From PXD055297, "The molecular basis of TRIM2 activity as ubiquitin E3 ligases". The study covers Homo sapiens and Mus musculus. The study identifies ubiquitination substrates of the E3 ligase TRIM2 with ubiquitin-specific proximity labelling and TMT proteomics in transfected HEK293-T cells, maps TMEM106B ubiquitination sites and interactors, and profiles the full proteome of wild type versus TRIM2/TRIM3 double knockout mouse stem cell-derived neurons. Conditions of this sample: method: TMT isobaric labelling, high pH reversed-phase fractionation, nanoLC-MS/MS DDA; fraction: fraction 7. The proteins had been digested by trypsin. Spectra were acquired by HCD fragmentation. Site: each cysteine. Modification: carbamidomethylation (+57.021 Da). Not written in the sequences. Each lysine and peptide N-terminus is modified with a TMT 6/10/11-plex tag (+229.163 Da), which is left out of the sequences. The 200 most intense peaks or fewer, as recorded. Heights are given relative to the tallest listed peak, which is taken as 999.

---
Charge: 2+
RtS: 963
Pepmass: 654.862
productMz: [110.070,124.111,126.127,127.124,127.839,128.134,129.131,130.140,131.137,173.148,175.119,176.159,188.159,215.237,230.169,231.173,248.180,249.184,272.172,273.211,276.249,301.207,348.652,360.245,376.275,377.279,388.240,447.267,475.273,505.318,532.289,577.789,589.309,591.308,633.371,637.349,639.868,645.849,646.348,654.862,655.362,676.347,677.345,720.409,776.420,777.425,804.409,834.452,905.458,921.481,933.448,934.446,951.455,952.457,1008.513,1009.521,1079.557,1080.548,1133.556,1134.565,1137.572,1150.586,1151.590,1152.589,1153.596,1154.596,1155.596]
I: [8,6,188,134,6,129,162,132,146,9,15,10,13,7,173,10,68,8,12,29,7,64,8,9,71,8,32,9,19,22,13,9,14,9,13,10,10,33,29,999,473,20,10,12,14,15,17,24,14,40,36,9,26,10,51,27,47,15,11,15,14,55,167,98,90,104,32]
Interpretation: ASSGGSQEK [99%]
Mods: only the fixed ones | Elemental formula: C48[13C]8H95N13[15N]2O20 | Matched intensity: 77% | Backbone bonds with an ion: 8 of 8 | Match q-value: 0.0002 | Organism: Mus musculus
Fragment ions:
- 126.13: reporter
- 127.12: reporter
- 128.13: reporter
- 129.13: reporter
- 130.14: reporter
- 131.14: reporter
- 230.17: cleaved tag
- 231.17: cleaved tag iso1
- 273.21: a1
- 301.21: b1
- 360.25: a2
- 376.28: y1
- 377.28: y1 iso1
- 388.24: b2
- 475.27: b3
- 505.32: y2
- 532.29: b4
- 589.31: b5
- 633.37: y3
- 645.85: parent-H2O²⁺
- 646.35: parent-H2O²⁺ iso1
- 654.86: parent²⁺
- 655.36: parent²⁺ iso1
- 676.35: b6
- 677.35: b6 iso1
- 720.41: y4
- 777.43: y5
- 804.41: b7
- 834.45: y6
- 921.48: y7
- 933.45: b8
- 934.45: b8 iso1
- 1008.51: y8
- 1009.52: y8 iso1